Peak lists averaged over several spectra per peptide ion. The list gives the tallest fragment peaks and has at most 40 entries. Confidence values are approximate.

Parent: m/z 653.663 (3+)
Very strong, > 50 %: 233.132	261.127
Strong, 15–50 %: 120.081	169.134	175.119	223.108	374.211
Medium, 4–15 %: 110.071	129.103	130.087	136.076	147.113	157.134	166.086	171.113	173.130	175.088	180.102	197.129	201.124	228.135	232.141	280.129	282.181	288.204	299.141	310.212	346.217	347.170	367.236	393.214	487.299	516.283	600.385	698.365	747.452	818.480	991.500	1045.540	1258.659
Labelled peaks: Imm-H 110.071, Imm-F 120.081, a2 173.130, y1 175.119, b2 201.124, y2 288.204, y4 487.299, y5 600.385, y6 747.452, y11-CH4SO 1258.659
ID: ISAVEHDQNM[Oxidation]AFIQALR
Confidence: fairly high
Modified residues: oxidation on M10
Monoisotopic mass: 1957.9680 Da
Matched intensity: 20%
Protein: T-protein (tyrA, P07023)
Position in protein: 240-256
Organism: Escherichia coli
Residues the ladder does not order: I1-S2, A3-A11, Q14-A15

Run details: The sample was obtained from Escherichia coli. MS/MS fragmentation: HCD.